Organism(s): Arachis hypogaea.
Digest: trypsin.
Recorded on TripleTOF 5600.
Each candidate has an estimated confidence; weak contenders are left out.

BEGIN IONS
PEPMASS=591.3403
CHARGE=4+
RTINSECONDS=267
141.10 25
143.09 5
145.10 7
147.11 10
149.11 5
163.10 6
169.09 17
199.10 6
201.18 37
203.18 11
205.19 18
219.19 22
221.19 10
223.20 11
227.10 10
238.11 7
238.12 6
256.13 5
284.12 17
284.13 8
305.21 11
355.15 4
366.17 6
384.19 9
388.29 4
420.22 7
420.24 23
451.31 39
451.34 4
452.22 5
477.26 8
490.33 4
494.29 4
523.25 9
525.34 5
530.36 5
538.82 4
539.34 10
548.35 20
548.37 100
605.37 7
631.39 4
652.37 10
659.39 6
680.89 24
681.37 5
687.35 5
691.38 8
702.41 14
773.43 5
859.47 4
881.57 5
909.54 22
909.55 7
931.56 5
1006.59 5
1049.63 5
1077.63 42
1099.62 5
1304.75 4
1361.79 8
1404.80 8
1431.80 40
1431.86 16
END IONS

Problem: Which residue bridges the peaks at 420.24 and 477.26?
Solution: Measured gap 57.02 versus residue mass 57.02: a match to glycine (G).

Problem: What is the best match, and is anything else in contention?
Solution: [+304.2054]-DGK[+304.2054]PAPEGAPASQPK[+304.2054] (0.99)

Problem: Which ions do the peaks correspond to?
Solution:
- int(PAS), 256.13
- whole tag, 305.21
- int(PASQ), 384.19
- b1, 420.24
- y1, 451.31
- b2, 477.26
- int(PAPEGA), 523.25
- y2-H2O, 530.36
- y2, 548.37
- b7²⁺, 652.37
- y3-NH3, 659.39
- b8²⁺, 680.89
- a3, 881.57
- b3, 909.55
- y6, 931.56
- b9, 1431.80